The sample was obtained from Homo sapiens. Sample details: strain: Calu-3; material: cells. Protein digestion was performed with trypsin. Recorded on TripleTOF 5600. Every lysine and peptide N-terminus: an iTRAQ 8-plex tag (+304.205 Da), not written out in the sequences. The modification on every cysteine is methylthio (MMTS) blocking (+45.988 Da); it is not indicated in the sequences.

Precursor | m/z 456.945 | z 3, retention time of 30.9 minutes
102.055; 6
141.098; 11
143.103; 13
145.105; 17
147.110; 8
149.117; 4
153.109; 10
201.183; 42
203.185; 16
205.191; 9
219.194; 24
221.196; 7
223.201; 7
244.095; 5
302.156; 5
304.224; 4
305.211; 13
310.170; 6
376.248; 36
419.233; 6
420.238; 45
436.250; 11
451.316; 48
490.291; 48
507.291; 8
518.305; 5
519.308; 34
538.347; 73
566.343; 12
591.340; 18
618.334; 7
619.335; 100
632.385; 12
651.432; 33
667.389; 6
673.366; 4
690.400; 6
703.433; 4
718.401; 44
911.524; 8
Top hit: ANEVISK
Estimated probability: 0.99
Mods: only the fixed ones | Theoretical neutral mass: 1367.8234 Da | Backbone bonds with an ion: 6 of 6 | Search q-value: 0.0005 | Species: Homo sapiens
Labelled peaks: imm(E) at 102.055, whole tag at 305.211, b1 at 376.248, y1 at 451.316, b2 at 490.291, y2 at 538.347, a3 at 591.340, b3 at 619.335, y3 at 651.432, b4 at 718.401